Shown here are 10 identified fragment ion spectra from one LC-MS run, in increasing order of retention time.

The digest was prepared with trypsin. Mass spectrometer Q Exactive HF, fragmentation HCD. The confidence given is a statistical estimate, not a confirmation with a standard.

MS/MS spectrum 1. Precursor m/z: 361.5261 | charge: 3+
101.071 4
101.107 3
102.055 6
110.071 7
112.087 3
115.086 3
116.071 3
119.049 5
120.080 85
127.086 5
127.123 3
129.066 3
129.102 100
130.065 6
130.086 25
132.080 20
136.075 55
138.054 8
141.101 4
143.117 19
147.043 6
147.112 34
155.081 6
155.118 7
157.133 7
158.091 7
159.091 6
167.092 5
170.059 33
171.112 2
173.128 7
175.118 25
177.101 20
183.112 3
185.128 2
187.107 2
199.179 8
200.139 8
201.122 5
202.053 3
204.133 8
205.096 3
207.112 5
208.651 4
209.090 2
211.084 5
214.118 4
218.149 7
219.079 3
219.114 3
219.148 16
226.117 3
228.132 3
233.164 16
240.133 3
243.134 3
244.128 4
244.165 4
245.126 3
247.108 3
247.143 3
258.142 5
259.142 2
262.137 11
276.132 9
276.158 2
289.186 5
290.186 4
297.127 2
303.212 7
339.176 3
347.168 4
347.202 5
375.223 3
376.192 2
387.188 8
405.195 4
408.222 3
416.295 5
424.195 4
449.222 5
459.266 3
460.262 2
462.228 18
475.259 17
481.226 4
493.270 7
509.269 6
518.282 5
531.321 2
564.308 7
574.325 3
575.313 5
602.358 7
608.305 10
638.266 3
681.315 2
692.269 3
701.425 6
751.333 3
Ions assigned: 136.075 Imm-Y; 175.118 y1; 200.139 y3-17^2+; 303.212 y2; 602.358 y5; 158.091 y1-17; 701.425 y6; 416.295 y3; 207.112 a2; 208.651 y3^2+; 112.087 Imm-R-17; 101.107 Imm-K; 531.321 y4
Call: YAM(ox)VADIKR 99%

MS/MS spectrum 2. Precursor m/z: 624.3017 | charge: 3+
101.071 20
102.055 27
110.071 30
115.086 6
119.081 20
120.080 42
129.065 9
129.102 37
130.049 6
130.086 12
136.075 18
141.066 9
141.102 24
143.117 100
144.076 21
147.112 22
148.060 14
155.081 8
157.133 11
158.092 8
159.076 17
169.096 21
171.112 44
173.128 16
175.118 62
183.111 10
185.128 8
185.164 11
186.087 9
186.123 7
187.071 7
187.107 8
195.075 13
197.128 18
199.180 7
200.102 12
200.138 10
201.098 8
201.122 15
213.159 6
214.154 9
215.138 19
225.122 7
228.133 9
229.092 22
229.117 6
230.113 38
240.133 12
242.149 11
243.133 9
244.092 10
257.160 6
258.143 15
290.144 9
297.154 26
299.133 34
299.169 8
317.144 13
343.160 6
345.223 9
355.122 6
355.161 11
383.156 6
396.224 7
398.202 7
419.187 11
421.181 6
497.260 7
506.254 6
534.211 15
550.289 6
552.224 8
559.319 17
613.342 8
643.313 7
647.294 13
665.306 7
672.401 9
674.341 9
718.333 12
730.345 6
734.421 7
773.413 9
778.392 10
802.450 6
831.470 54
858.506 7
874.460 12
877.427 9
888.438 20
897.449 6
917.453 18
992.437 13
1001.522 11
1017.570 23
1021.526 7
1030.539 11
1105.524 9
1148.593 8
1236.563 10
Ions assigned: 143.117 a2; 175.118 y1; 171.112 b2; 120.080 Imm-F; 110.071 Imm-H; 102.055 Imm-E; 888.438 y8; 534.211 y4; 647.294 y5; 718.333 y6; 242.149 b3; 1001.522 y9; 419.187 y3; 290.144 y2; 214.154 a3; 1148.593 y10; 158.092 y1-17
Call: GLADDNHFIGLAIDEDR 99%

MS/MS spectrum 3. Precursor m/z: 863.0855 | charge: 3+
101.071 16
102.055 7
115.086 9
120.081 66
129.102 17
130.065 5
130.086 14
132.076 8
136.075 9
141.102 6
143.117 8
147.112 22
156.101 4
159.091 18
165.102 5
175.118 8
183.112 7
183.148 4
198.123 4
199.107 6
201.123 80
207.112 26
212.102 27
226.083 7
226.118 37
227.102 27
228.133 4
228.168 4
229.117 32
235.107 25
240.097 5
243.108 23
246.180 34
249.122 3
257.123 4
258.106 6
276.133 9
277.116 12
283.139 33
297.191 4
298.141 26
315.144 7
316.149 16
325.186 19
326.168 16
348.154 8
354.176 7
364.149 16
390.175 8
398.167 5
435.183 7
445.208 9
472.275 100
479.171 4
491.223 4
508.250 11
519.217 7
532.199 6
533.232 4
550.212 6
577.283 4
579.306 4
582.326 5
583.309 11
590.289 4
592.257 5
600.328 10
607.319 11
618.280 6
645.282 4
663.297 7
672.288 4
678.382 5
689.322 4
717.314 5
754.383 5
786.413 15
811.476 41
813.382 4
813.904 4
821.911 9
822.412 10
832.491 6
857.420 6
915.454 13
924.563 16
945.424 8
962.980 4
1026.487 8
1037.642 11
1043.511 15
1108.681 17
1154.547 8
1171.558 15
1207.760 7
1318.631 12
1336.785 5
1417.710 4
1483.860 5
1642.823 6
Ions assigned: 472.275 y4; 201.123 a2; 120.081 Imm-F; 226.118 internal PQ; 246.180 y2; 283.139 internal APN; 229.117 b2; 227.102 internal PE; 212.102 internal PN; 207.112 internal SF-28; 298.141 b3-18; 235.107 internal SF; 147.112 y1; 325.186 internal PQV; 159.091 Imm-W; 129.102 y1-18; 316.149 b3; 364.149 internal SFE; 101.071 Imm-Q; 326.168 internal PEV; 786.413 y6; 1171.558 y9; 1043.511 y8; 130.086 y1-17; 915.454 y7; 1318.631 y10; 277.116 internal FE; 508.250 internal PNAPQ; 583.309 y5-17; 607.319 internal PNAPQV; 600.328 y5; 822.412 y13^2+ isotope; 276.133 internal FQ; 445.208 b4-18; 821.911 y13^2+; 348.154 internal FEA; 945.424 b9; 1026.487 y8-17; 1154.547 y9-17; 663.297 b6; 315.144 internal WQ; 354.176 internal APNA; 435.183 internal SFEA; 102.055 Imm-E; 199.107 internal PE-28; 1642.823 y13; 857.420 y14^2+; 258.106 internal QE; 240.097 internal QE-18; 582.326 y5-18; 592.257 b5; 645.282 b6-18; 962.980 y16^2+; 1417.710 y11; 198.123 internal PQ-28; 577.283 y9-18^2+; 228.133 internal QV; 257.123 internal QQ; 228.168 y2-18; 533.232 internal FQQE; 249.122 internal FE-28
Call: DISFEAPNAPQVFQQEWQPEVK 99%

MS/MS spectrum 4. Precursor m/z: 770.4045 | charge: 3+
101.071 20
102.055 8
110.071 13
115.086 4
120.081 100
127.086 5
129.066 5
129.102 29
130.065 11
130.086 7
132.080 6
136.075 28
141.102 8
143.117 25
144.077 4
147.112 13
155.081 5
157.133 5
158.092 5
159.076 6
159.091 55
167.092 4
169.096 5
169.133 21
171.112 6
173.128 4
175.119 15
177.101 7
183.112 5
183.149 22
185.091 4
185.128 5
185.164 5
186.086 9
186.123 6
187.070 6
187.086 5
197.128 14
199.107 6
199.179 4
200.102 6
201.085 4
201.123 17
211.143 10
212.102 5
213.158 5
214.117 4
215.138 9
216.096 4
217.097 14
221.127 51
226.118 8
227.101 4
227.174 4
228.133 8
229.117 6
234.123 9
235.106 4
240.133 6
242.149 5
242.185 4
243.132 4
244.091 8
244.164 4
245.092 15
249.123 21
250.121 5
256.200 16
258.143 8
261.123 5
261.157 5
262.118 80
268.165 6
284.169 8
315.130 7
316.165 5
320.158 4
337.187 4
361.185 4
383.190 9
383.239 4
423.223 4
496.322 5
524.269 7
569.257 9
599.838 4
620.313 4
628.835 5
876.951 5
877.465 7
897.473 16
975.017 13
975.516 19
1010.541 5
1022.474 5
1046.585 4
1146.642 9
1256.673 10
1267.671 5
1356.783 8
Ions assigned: 120.081 Imm-F; 262.118 b2; 129.102 y1-18; 136.075 Imm-Y; 975.516 y17^2+ isotope; 897.473 y7; 245.092 b2-17; 147.112 y1; 975.017 y17^2+; 383.190 internal PVAD; 569.257 internal PVADAD; 234.123 a2; 102.055 Imm-E; 258.143 y2-18; 130.086 y1-17; 524.269 y4; 268.165 internal PVA; 1010.541 y8; 1267.671 y10; 876.951 y15^2+; 423.223 y3; 361.185 b3
Call: FNVPVADADIEKLPYITFEK 90%

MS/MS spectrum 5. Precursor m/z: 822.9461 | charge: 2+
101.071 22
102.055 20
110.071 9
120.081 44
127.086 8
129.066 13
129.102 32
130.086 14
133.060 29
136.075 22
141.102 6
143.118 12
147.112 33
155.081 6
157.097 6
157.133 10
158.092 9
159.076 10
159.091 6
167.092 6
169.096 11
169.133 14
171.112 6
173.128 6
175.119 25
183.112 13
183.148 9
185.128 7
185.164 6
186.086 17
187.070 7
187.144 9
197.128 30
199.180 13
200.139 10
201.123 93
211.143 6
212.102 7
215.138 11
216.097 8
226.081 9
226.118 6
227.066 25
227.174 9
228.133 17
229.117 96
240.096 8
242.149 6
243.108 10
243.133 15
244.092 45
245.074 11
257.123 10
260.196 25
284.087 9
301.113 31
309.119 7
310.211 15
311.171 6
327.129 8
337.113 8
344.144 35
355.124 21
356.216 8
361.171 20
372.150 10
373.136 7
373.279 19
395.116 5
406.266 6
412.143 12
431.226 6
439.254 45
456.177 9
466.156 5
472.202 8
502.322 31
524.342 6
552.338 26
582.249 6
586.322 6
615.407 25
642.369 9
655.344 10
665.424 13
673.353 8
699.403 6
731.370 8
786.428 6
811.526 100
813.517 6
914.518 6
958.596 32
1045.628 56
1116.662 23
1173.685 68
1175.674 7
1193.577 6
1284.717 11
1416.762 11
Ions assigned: 811.526 y7; 229.117 b2; 201.123 a2; 1173.685 y11; 1045.628 y9; 244.092 internal DQ; 439.254 internal PVIE; 120.081 Imm-F; 344.144 b3; 147.112 y1; 958.596 y8; 129.102 y1-18; 502.322 y4; 301.113 internal DQG; 197.128 internal PV; 552.338 internal PVIEI; 227.066 internal ED-18; 615.407 y5; 260.196 y2; 1116.662 y10; 101.071 Imm-Q; 355.124 internal EDQ-18; 102.055 Imm-E; 373.279 y3; 186.086 internal QG; 243.133 internal IE; 310.211 internal PVI; 130.086 y1-17; 169.133 internal PV-28; 129.066 internal GA; 665.424 internal PVIEIL; 199.180 internal IL-28; 1416.762 y13; 215.138 internal IE-28; 245.074 internal ED; 1284.717 y12-17; 257.123 internal QGA; 159.076 internal AS; 372.150 internal DQGA; 158.092 internal QG-28; 642.369 y12-18^2+; 227.174 internal IL; 472.202 b4; 216.097 internal GAS; 356.216 internal IEI; 373.136 internal EDQ; 406.266 y7^2+; 582.249 b6-18; 431.226 internal SFPV
Call: VEDQGASFPVIEILK 99%

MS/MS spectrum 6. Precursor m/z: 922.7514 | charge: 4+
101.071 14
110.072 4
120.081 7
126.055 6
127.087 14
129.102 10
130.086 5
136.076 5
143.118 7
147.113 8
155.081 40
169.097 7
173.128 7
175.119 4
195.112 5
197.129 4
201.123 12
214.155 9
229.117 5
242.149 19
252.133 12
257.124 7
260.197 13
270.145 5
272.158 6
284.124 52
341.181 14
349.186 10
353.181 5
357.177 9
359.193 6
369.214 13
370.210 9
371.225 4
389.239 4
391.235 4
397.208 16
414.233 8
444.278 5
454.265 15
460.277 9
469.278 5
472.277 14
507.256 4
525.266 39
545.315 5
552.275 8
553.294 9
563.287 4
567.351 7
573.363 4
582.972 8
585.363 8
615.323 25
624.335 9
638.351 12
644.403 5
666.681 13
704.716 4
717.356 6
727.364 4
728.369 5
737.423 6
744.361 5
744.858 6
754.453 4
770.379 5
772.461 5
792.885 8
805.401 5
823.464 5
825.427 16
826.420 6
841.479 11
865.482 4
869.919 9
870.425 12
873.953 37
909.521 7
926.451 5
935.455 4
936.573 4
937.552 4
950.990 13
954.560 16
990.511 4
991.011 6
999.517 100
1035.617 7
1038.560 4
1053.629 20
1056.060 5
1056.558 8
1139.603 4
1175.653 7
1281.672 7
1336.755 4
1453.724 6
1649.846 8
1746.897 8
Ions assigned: 999.517 y20^2+; 284.124 internal PAD; 155.081 internal PG; 525.266 internal PADIQ; 873.953 y17^2+; 615.323 y18^3+; 1053.629 b10; 242.149 internal IQ; 954.560 b9; 825.427 y16^2+; 397.208 internal PADI; 454.265 b5-18; 101.071 Imm-Q; 127.087 internal PG-28; 341.181 b4-18; 472.277 b5; 666.681 y20^3+; 950.990 y19^2+; 260.197 y2; 201.123 b2; 638.351 internal PADIQL; 252.133 internal PGP; 841.479 b8; 349.186 internal PGPP; 129.102 y1-18; 370.210 internal IQQ; 357.177 internal DIQ; 214.155 internal IQ-28; 460.277 y4; 1649.846 y16; 1056.558 y21^2+ isotope; 147.113 y1; 582.972 y17^3+; 585.363 b6; 1746.897 y17; 1281.672 y12; 1035.617 b10-18; 567.351 b6-18; 257.124 internal QQ; 169.097 internal PA; 173.128 a2; 909.521 y8; 1453.724 y14; 991.011 y20-17^2+; 272.158 internal LSA; 359.193 b4; 644.403 y6; 1056.060 y21^2+; 195.112 internal PP; 469.278 internal QQIV; 444.278 a5; 229.117 internal DI; 823.464 b8-18; 772.461 y7; 270.145 b3-18; 130.086 y1-17; 391.235 internal PPPV; 1336.755 b13; 727.364 y14^2+; 990.511 y20-18^2+; 1139.603 y10; 197.129 internal VP; 389.239 y3; 573.363 y5; 1038.560 y9; 371.225 y3-18; 110.072 Imm-H
Call: SLSALIQQIVPADIQLPGPPPVGDAATEHQALAELK 99%

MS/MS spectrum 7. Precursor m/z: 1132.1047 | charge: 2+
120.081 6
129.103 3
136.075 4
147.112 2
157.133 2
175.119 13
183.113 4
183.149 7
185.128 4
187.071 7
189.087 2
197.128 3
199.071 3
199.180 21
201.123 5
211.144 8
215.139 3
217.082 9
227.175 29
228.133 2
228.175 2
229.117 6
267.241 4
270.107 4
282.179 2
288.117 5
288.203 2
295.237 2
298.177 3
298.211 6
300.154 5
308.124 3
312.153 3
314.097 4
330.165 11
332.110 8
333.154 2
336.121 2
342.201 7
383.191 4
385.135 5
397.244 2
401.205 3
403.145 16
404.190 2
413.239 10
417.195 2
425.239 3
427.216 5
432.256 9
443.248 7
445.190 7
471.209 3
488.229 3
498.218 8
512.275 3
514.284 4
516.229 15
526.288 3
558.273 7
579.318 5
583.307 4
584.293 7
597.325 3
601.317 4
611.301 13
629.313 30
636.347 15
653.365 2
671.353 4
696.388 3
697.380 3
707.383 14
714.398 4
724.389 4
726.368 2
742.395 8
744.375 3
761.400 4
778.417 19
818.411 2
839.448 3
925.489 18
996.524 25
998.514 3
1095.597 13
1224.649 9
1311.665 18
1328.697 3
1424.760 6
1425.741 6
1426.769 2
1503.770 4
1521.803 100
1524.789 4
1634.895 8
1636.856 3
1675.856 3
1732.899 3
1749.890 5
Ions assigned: 1521.803 y15; 629.313 b6; 227.175 b2; 996.524 y10; 199.180 a2; 778.417 y8; 925.489 y9; 1311.665 y13; 403.145 internal ADTD; 636.347 y6; 707.383 y7; 1095.597 y11; 611.301 b6-18; 175.119 y1; 330.165 internal TDL; 413.239 b4; 1224.649 y12; 432.256 y4; 217.082 internal DT; 742.395 b7; 211.144 internal LP; 1634.895 y16; 332.110 internal DTD; 187.071 internal AD; 445.190 internal DTDL; 183.149 internal LP-28; 120.081 Imm-F; 1424.760 y14; 298.211 b3; 229.117 internal DL; 288.117 internal ADT; 300.154 internal LAD; 427.216 internal TDLP; 579.318 y5; 201.123 internal LS; 185.128 internal LA; 724.389 b7-18; 270.107 internal ADT-18; 314.097 internal DTD-18; 514.284 b5; 183.113 internal LS-18; 714.398 a7; 601.317 a6; 761.400 y15^2+; 199.071 internal DT-18; 839.448 b8; 526.288 internal PLSEV; 298.177 internal PLS; 312.153 internal TDL-18; 1732.899 y17-17; 401.205 internal LADT; 597.325 internal PLSEVA; 189.087 internal DT-28; 288.203 y2; 333.154 internal AGFG; 157.133 internal LA-28
Call: LLADTDLPLSEVAFAAGFGSLR 99%

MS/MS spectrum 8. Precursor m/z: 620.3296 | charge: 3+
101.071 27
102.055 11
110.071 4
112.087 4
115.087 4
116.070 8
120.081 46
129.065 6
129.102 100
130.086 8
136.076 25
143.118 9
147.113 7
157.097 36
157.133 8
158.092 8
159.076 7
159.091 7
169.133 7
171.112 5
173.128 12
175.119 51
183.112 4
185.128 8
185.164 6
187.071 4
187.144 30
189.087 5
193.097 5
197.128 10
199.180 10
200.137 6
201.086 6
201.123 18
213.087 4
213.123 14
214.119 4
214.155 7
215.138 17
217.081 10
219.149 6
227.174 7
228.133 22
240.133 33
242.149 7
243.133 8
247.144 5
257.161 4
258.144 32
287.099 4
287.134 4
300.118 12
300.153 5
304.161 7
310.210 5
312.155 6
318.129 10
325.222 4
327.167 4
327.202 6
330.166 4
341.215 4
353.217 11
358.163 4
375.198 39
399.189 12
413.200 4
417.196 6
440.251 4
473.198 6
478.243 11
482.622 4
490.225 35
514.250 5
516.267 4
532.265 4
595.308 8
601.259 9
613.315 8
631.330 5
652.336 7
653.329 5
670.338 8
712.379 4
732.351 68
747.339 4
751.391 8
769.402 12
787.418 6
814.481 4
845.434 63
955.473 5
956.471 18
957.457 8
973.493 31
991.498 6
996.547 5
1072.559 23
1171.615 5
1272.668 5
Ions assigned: 129.102 a2; 732.351 y6; 845.434 y7; 175.119 y1; 375.198 y3; 157.097 b2; 490.225 y4; 240.133 b3-18; 258.144 b3; 973.493 y8; 187.144 internal TL-28; 101.071 Imm-Q; 1072.559 y9; 228.133 internal VQ; 201.123 internal VT; 956.471 y8-17; 215.138 internal TL; 300.118 internal SET-18; 173.128 internal VT-28; 769.402 b8-18; 353.217 b4-18; 102.055 Imm-E; 478.243 y8-18^2+; 217.081 internal SE; 197.128 internal TL-18; 318.129 internal SET; 199.180 internal LI-28; 601.259 y5-18; 243.133 internal IE; 670.338 b7-18; 158.092 y1-17; 159.076 internal DA-28; 304.161 y2; 242.149 internal QL; 214.155 internal QL-28; 227.174 internal LI; 327.202 internal VVQ; 473.198 y4-17; 201.086 internal AE; 312.155 internal LSE-18; 417.196 internal SETV; 200.137 internal VQ-28; 787.418 b8; 955.473 y8-18; 1272.668 y11; 189.087 internal SE-28; 358.163 y6-17^2+; 183.112 internal VT-18; 440.251 b5-18; 330.166 internal LSE; 287.134 y2-17; 187.071 internal DA; 341.215 internal VQL; 112.087 Imm-R-17
Call: GVTLSETVVQLIEDAER 99%

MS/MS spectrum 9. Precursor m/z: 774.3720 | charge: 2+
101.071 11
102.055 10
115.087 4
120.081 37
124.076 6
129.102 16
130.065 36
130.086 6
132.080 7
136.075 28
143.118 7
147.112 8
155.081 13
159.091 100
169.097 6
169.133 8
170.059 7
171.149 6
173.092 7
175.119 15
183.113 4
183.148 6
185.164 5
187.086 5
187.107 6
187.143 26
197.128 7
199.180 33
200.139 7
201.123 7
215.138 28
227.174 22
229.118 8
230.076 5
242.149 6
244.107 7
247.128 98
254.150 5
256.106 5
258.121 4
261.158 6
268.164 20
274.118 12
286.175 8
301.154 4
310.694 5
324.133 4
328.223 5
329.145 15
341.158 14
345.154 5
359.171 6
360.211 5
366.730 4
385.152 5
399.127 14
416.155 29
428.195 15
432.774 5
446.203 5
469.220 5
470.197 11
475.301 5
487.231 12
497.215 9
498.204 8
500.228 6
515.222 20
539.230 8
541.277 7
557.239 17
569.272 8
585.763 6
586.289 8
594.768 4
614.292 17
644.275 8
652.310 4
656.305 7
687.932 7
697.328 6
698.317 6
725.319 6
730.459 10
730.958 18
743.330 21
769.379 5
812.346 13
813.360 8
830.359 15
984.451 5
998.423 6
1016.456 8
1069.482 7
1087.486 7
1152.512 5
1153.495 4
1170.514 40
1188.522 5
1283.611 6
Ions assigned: 159.091 Imm-W; 247.128 y2; 1170.514 b11-18; 416.155 b4; 743.330 b7; 515.222 b5; 268.164 internal ATL-18; 614.292 b6; 830.359 b8; 329.145 internal GGDV; 341.158 internal WAT-18; 812.346 b8-18; 487.231 a5; 102.055 Imm-E; 497.215 b5-18; 229.118 y2-18; 286.175 internal ATL; 1016.456 b9; 244.107 b2; 1087.486 b10; 1069.482 b10-18; 725.319 b7-18; 998.423 b9-18; 359.171 internal WAT; 1283.611 b12-18; 446.203 internal SWAT; 328.223 internal TLL; 345.154 internal SWA; 360.211 y3; 230.076 internal GGD; 1188.522 b11
Call: WGGDVVESWATLLD 99%

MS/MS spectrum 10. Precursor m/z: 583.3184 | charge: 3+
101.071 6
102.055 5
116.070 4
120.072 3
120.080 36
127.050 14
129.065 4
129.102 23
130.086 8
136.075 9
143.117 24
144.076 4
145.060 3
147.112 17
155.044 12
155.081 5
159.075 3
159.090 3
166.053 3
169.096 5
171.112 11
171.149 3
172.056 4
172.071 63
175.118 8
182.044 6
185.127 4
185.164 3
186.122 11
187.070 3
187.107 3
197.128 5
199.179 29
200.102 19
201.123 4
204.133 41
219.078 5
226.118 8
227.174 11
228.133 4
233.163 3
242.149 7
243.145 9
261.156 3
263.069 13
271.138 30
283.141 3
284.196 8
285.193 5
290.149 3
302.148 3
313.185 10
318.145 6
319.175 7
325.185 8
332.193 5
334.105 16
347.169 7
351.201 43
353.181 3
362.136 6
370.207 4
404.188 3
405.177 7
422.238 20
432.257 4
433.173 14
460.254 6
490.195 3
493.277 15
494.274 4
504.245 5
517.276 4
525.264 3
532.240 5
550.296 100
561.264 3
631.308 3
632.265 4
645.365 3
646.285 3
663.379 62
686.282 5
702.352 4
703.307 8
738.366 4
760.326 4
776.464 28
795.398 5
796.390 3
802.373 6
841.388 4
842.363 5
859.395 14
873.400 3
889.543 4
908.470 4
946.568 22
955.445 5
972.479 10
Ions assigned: 550.296 y6; 172.071 b2; 663.379 y7; 351.201 y3; 204.133 y2; 120.080 Imm-F; 271.138 b3; 199.179 internal II-28; 776.464 y8; 143.117 internal AV-28; 129.102 y1-18; 946.568 y10; 422.238 y4; 200.102 internal GAA; 147.112 y1; 334.105 internal DM(ox)A; 493.277 y5; 433.173 internal VDM(ox)A; 859.395 b9; 263.069 internal DM(ox); 155.044 b2-17; 171.112 internal AV; 227.174 internal II; 186.122 y2-18; 972.479 b10; 313.185 internal NVV; 243.145 a3; 284.196 internal GII; 130.086 y1-17; 703.307 b7; 347.169 internal GAAF; 242.149 internal IGA; 362.136 internal VDM(ox); 802.373 b8; 101.071 internal GA-28; 318.145 internal M(ox)AV; 842.363 b9-17; 955.445 b10-17; 332.193 y7^2+; 686.282 b7-17; 795.398 b9-64; 219.078 internal M(ox)A; 370.207 b4; 841.388 b9-18; 129.065 internal GA; 144.076 a2; 228.133 internal AVG; 632.265 b6; 889.543 y9; 353.181 b4-17; 187.107 y2-17; 290.149 internal AAF
Call: GNVVDM(ox)AVGIIIGAAFGK 99%